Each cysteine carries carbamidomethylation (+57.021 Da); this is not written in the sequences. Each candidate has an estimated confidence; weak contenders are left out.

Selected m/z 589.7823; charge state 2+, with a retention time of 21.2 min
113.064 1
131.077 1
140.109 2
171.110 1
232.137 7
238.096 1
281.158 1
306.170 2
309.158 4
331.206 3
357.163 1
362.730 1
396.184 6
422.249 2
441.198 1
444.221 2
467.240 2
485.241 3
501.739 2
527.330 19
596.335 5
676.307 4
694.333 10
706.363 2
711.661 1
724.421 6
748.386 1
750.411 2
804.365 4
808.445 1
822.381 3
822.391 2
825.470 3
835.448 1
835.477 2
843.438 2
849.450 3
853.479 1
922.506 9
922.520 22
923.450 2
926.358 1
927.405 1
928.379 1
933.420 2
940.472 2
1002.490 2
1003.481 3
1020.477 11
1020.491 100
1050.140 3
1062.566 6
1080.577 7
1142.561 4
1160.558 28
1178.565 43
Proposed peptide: GTPTQS(ph)PVVGR
Posterior probability: 99%
Modifications: phosphorylation on S6; Chemical formula: C46H80N15O19P; Monoisotopic mass: 1177.5493 Da; Share of listed intensity explained: 61%; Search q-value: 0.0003; Observed mass: 1177.550 Da; Residues whose order the peaks leave open: G1-T2, P7-V8, G10-R11
Annotation: 232.137 is y2, 331.206 is y3, 485.241 is b5, 501.739 is y9-H2O 2+, 527.330 is y5, 676.307 is y6-H2O, 694.333 is y6, 724.421 is y7-H3PO4, 804.365 is y7-H2O, 822.391 is y7, 825.470 is y8-H3PO4, 849.450 is b9-H3PO4, 922.506 is y9-H3PO4, 923.450 is y8, 1002.490 is y9-H2O, 1020.491 is y9, 1178.565 is precursor

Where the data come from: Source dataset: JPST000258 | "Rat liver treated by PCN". Organism: Rattus rattus. Sample details: material: liver. The protease here was trypsin. The mass spectrometer was TripleTOF 5600.